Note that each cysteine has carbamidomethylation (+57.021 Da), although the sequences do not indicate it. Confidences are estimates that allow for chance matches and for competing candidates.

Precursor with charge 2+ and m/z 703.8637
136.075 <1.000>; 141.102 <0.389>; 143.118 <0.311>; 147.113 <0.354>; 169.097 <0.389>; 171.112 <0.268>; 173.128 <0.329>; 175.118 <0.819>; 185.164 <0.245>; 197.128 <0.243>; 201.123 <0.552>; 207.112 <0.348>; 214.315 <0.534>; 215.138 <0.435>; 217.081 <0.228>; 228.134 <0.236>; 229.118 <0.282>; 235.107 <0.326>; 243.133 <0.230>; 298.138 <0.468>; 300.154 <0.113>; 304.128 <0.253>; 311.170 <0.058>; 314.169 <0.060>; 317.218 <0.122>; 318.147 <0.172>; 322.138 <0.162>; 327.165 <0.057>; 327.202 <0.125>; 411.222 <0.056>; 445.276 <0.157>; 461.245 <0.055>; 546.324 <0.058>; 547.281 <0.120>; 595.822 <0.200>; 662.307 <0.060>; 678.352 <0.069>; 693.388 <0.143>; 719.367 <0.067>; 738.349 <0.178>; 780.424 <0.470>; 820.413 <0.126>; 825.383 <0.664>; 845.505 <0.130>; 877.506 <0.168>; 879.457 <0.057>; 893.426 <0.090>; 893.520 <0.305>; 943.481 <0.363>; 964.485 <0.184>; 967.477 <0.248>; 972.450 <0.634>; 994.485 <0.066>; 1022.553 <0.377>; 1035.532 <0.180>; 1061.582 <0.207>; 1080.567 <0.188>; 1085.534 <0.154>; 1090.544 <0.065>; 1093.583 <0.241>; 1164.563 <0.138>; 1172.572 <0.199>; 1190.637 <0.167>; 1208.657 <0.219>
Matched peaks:
y1 +K	147.113
y3 +VA	317.218
y4 +Q	445.276
y5 +T	546.324
y6 +F	693.388
y7 +S	780.424
y9 +EL	1022.553
y10 +A	1093.583
y11 +P	1190.637
y11(2+)	595.822
b2 +DT	217.081
y2-17	201.123
int. PAE	298.138
int. AEL	314.169
int. PAEL	411.222
Putative peptide: DTPAELSFTQVAK
Assignment confidence: 0.99
Elemental formula: C62H99N15O22
Calculated monoisotopic mass: 1405.7089 Da
Matched intensity: 23%
Bond coverage: 9 of 12
Order not shown by the fragments: D1-T2, E5-L6, V11-A12

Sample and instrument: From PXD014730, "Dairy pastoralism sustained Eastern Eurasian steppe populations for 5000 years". The sample: organism: Homo sapiens (ancient); material: dental calculus; extract: demineralized, SP3 protein extraction. The sample was digested using trypsin. The peptides were measured on Q Exactive.